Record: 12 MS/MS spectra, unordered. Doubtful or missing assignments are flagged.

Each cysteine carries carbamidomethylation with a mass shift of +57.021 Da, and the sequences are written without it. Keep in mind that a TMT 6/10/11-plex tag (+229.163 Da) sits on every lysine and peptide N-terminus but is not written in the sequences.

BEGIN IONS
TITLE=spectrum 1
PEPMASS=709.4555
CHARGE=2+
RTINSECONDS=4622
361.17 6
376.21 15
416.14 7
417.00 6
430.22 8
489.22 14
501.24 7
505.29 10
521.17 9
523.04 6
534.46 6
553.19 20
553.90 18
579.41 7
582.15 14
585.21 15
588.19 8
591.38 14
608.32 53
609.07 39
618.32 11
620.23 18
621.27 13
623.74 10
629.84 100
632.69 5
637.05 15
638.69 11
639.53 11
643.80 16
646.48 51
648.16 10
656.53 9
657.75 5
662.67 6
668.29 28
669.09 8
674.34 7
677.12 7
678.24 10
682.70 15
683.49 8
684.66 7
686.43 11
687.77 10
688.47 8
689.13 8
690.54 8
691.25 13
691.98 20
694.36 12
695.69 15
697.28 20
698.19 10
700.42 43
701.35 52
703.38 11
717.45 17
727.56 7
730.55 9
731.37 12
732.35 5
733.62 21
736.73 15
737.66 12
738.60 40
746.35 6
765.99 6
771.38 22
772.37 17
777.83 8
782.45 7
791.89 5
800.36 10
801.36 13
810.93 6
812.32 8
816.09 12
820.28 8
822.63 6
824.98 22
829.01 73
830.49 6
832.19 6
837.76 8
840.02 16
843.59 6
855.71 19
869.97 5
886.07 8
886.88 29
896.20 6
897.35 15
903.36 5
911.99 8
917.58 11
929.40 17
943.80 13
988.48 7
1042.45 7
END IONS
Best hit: SLASLVEIK - good, 90%
Explained intensity: 16%; Stretches of unproven order: S1-L2
What each peak is: y1 376.21, b2 430.22, y2 489.22, b3 501.24, b4 588.19, y3 618.32, prec-H2O^2 700.42, b5 701.35, y4 717.45, b6-H2O 782.45, b6 800.36, y5 830.49, y6 917.58, b7 929.40, y7 988.48, b8 1042.45

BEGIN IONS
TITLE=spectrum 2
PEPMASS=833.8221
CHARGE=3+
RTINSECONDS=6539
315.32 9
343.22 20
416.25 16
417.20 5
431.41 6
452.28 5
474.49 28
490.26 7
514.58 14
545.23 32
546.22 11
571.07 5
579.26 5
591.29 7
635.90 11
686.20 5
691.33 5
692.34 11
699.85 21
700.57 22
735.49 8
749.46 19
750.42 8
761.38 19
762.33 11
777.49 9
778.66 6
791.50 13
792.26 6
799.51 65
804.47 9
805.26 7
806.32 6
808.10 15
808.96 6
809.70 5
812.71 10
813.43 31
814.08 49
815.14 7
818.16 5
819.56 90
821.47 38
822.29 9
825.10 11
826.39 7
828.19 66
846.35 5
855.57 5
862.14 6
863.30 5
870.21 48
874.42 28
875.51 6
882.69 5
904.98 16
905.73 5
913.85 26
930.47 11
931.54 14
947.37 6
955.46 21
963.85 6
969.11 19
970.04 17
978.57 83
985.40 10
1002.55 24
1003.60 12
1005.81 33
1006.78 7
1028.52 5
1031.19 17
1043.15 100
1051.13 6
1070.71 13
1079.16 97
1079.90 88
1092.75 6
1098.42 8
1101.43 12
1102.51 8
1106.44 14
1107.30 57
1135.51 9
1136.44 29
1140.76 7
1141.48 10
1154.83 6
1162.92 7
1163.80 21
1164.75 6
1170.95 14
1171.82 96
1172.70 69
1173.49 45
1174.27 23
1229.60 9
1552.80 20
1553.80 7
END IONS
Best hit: LFTTVRPLIQVQLSEEQIR - firm, 99%
Explained intensity: 42%; Stretches of unproven order: P7-I9, I18-R19
What each peak is: a1 315.32, b1 343.22, y3 416.25, y3+i 417.20, b6^2 474.49, b2 490.26, y4 545.23, y4+i 546.22, b3 591.29, b9^2 635.90, b4 692.34, b10^2 699.85, b11^2 749.46, y6 761.38, y6+i 762.33, b5 791.50, b12-H2O^2 804.47, b12^2 813.43, prec-H2O^3 828.19, b13^2 870.21, y7 874.42, y7+i 875.51, b14^2 913.85, b6-NH3 930.47, b6 947.37, y16^2 955.46, b15-H2O^2 969.11, b15^2 978.57, y8-NH3 985.40, y8 1002.55, y8+i 1003.60, y17^2 1005.81, y18^2 1079.16, y9 1101.43, y9+i 1102.51, b17^2 1106.44, b8-NH3 1140.76, y10 1229.60, y13 1552.80, y13+i 1553.80

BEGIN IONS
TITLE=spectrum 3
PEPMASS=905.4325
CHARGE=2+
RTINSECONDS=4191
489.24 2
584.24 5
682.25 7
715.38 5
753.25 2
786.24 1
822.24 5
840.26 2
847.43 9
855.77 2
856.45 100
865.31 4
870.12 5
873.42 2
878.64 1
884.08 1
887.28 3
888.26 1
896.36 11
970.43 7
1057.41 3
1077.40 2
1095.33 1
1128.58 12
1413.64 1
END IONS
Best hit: S[Phospho]LGDASPSAPESVGAR - firm, 99%
Explained intensity: 83%; Stretches of unproven order: S1-D4, S8-A9, P10-E11, S12-R16
What each peak is: y5 489.24, b4-H3PO4 584.24, b4 682.25, y7 715.38, b5 753.25, b6-H2O 822.24, prec-H3PO4^2 856.45, y9 873.42, prec-H2O^2 896.36, y10 970.43, y11 1057.41, b9-H2O 1077.40, y12 1128.58

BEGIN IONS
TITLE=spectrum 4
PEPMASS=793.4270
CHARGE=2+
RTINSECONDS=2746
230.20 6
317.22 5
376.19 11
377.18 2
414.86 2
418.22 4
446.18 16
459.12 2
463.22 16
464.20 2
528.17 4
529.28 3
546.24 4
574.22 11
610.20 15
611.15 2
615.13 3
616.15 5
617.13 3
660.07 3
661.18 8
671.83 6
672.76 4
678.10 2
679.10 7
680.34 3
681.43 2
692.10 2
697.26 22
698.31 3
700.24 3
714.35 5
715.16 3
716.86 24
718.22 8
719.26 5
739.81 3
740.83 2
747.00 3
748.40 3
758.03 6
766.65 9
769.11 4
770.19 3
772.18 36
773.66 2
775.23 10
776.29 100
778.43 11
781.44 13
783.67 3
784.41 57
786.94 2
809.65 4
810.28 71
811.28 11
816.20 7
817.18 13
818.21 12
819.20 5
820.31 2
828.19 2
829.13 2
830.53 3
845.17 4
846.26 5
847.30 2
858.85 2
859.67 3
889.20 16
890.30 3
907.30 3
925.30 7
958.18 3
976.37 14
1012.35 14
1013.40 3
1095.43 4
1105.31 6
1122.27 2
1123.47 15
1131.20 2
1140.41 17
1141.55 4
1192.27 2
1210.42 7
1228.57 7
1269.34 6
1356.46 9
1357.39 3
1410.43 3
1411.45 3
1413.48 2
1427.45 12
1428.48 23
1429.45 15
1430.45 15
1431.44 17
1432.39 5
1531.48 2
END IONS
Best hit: SQSEDVATYK - fair, 80%
What each peak is: b1 317.22, y1 376.19, y1+i 377.18, y6^2 463.22, b4 661.18, b5 776.29, prec-H2O^2 784.41, y5 810.28, y5+i 811.28, y8-H2O 1123.47, b9 1210.42

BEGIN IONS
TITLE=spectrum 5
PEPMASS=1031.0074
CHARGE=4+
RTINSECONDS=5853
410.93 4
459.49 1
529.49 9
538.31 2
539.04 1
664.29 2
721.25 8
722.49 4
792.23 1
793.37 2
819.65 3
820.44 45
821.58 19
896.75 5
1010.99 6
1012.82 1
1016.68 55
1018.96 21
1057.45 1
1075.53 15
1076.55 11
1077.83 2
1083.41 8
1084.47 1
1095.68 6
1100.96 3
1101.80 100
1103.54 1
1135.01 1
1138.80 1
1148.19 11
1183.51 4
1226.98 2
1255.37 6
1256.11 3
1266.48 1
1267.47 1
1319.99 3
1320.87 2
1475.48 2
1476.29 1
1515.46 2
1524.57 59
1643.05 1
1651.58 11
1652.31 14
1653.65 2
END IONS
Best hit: SPSYGVPSAPPTLEGSAEEPFPGGGEGPRPGPSSEQLNR - good, 90%
Explained intensity: 35%; Stretches of unproven order: S1-G5, P7-A9, P10-L13, A17-E19, P20-F21, P22-G23, G24-R39
What each peak is: b6^2 410.93, b5 721.25, y16^2 819.65, b6 820.44, b6+i 821.58, y18^2 896.75, y20^2 1018.96, b9 1075.53, b9+i 1076.55, y21^2 or b20-H2O^2 1083.41, y23^2 1183.51, y24^2 1226.98, y25^2 1255.37, y26^2 1319.99, y33^2 1651.58

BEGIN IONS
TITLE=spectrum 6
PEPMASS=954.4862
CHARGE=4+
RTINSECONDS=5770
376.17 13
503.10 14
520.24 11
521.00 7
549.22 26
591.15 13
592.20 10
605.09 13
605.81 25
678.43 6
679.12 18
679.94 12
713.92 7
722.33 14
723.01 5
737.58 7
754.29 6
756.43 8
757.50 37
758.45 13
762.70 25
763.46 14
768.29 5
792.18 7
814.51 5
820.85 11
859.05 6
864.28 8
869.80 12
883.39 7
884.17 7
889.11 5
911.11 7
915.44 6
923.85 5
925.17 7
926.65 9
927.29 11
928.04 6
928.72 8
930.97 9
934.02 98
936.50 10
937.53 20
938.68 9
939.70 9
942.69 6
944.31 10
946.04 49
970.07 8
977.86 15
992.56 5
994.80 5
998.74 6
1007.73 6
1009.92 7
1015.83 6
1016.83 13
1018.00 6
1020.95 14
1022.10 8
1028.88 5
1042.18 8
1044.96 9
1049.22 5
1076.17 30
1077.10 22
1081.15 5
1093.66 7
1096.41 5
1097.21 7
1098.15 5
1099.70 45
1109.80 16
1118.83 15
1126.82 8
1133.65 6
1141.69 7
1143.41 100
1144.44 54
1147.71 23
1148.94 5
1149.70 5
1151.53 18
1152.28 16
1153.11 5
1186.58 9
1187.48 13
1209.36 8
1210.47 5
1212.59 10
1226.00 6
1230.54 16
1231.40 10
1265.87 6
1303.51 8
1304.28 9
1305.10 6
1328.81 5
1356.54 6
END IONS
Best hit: VSYPLCFIFSSPVGCKPEQQMM[Oxidation]YAGSK - fair, 70%; VSYPLCFIFSSPVGCKPEQQM[Oxidation]MYAGSK - speculative, 30%
What each peak is, assuming the first: y1 376.17, y3 520.24, y4 591.15, y5 754.29, y16^3 762.70, y12^2 936.50, y13^2 1016.83, y14^2 1044.96, y16^2 1143.41, b16^2 1151.53, y17^2 1186.58, y18^2 1230.54, y19^2 1303.51

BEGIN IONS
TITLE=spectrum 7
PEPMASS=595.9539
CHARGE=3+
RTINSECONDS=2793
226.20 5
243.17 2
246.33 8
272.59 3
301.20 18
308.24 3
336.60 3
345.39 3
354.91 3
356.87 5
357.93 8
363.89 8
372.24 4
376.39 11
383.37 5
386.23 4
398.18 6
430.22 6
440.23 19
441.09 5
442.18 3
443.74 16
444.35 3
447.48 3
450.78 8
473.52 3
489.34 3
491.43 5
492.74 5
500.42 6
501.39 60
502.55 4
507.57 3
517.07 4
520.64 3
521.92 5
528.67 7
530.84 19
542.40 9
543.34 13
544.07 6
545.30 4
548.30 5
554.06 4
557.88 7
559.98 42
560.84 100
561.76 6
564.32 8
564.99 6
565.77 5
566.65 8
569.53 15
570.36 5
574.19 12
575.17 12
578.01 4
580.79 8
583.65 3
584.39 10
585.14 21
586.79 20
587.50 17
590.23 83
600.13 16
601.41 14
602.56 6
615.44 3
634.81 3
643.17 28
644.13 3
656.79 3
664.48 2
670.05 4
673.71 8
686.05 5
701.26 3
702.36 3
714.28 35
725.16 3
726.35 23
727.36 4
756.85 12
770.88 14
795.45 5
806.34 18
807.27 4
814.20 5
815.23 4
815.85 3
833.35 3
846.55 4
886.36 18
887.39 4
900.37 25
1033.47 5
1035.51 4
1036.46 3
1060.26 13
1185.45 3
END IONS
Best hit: SIAPQCWNCGHAR - firm, 99%
Explained intensity: 40%; Stretches of unproven order: S1-I2, P4-Q5, G10-H11
What each peak is: b2 430.22, y4 440.23, y4+i 441.09, b6^2 443.74, y7^2 450.78, b3 501.39, b3+i 502.55, y8^2 530.84, prec-H2O^3 590.23, y5 600.13, y10^2 643.17, y6 714.28, b5 726.35, b5+i 727.36, b11^2 770.88, b12^2 806.34, b6 886.36, b6+i 887.39, y7 900.37, y8 1060.26

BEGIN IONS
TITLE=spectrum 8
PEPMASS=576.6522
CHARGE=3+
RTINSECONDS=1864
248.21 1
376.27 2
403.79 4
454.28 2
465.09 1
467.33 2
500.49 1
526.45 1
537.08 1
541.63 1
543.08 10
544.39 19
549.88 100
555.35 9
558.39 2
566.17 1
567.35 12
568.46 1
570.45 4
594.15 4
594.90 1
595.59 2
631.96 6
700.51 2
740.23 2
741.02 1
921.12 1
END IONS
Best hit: DFTVNTVAGAM[Oxidation]K - good, 90%
Explained intensity: 2%; Stretches of unproven order: D1-N5, T6-K12
What each peak is: b5^2 403.79

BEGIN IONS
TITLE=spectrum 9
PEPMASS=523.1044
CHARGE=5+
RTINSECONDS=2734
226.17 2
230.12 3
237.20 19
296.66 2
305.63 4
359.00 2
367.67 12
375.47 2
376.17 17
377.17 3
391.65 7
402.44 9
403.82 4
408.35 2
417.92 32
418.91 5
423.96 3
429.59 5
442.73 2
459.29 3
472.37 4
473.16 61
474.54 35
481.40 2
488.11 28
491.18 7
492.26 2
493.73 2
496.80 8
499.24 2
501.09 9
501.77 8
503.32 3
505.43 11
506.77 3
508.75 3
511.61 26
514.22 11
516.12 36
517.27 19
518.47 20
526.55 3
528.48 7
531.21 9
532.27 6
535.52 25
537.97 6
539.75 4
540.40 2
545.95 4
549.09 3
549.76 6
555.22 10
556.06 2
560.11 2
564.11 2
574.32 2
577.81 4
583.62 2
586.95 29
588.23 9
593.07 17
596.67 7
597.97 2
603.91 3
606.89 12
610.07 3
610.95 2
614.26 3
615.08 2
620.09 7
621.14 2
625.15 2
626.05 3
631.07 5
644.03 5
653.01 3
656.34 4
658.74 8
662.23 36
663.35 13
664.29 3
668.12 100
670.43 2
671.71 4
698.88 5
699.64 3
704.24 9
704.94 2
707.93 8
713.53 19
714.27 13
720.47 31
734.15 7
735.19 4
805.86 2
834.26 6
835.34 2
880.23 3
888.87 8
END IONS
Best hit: SKEPTPGGLNHSLPQHPK - firm, 99%
Explained intensity: 33%; Stretches of unproven order: S1-E3, P4-P6, L9-N10, S12-Q15
What each peak is: y2^2 237.20, y1 376.17, y1+i 377.17, b3^2 402.44, y2 473.16, y12^3 505.43, y7^2 518.47, y8^2 586.95, b8^2 606.89, b15^3 668.12, b10^2 or y4-H2O 720.47

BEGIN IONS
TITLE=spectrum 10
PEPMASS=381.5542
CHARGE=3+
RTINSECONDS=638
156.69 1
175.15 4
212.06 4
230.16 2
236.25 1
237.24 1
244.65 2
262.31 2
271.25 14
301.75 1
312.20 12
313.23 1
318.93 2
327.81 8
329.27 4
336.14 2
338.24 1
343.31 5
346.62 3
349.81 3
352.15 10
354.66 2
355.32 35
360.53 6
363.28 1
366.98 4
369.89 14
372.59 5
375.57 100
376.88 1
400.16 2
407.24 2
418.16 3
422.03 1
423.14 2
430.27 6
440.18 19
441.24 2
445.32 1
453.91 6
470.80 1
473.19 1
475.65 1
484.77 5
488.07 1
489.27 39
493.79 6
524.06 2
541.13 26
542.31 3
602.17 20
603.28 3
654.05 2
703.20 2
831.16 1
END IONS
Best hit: STALTQHR - firm, 99%
Explained intensity: 68%; Stretches of unproven order: S1-T2
What each peak is: y1 175.15, y4^2 271.25, y2 312.20, y5^2 327.81, b5-H2O^2 343.31, b5^2 352.15, prec-H2O^3 375.57, b2 418.16, y3 440.18, y3+i 441.24, b7^2 484.77, b3 489.27, y4 541.13, y4+i 542.31, b4 602.17, b4+i 603.28, b5 703.20

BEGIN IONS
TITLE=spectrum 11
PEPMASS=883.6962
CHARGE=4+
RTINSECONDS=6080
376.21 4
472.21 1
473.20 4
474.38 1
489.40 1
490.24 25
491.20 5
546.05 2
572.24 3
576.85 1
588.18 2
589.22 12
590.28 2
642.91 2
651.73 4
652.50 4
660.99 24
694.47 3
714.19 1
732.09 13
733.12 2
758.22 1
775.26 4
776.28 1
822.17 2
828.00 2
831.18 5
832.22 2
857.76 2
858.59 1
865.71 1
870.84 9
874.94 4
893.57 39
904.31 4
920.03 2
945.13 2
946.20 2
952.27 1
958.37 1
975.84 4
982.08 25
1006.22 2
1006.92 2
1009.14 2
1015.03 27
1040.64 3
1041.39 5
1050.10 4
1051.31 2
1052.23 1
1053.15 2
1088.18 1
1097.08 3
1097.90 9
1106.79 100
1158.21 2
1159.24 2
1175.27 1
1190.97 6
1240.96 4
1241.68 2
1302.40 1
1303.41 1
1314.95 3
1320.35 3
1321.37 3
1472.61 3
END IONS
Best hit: TASIDSNQEPYAHAAPESIPATFEDAVNK - firm, 99%
Explained intensity: 64%; Stretches of unproven order: T1-S3, I4-H13, P16-S18, P20-T22, D25-A26
What each peak is: y1 376.21, y2-NH3 473.20, y2-NH3+i 474.38, y2 490.24, y2+i 491.20, y3-NH3 572.24, y3 589.22, y3+i 590.28, y10^2 660.99, y5 775.26, y5+i 776.28, b15^2 893.57, y6 904.31, y16^2 945.13, y26^3 1015.03, b18^2 1050.10, b19-NH3^2 or b19-H2O^2 1097.90, b19^2 1106.79, b22^2 1240.96

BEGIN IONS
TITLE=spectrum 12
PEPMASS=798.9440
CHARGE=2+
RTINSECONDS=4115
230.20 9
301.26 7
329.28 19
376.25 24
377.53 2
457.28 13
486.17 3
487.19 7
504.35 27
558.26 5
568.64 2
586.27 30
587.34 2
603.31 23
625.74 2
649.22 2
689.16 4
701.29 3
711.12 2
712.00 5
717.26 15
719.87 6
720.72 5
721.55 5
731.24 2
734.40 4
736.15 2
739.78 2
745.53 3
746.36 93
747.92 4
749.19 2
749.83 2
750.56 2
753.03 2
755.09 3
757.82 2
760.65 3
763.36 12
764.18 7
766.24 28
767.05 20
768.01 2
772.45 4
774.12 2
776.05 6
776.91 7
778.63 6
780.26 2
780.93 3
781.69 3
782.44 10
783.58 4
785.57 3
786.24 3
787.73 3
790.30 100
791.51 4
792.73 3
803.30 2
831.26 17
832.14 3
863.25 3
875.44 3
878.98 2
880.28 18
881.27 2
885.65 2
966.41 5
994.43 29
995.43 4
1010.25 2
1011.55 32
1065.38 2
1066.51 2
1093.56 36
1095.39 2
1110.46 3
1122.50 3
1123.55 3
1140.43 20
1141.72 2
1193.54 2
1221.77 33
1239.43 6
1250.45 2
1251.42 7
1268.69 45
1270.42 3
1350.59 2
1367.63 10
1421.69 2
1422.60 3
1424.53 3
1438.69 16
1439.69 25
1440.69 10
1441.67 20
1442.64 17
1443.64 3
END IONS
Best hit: VQEMNYVQK - firm, 99%
Explained intensity: 56%; Stretches of unproven order: none
What each peak is: a1 301.26, b1 329.28, y1 376.25, b2 457.28, y2-NH3 487.19, y2 504.35, a3 558.26, b3 586.27, b3+i 587.34, y3 603.31, b4 717.26, y4 766.24, prec-H2O^2 790.30, b5 831.26, b5+i 832.14, y5 880.28, y5+i 881.27, a6 966.41, b6 994.43, b6+i 995.43, y6 1011.55, b7 1093.56, y7-H2O 1122.50, y7-NH3 1123.55, y7 1140.43, b8 1221.77, y8 1268.69

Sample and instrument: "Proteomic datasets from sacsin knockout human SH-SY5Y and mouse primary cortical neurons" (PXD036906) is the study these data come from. organism=Mus musculus. Protein cleavage by trypsin. Fragmentation type: CID. Fragment masses are of low resolution, good to about 0.5 m/z.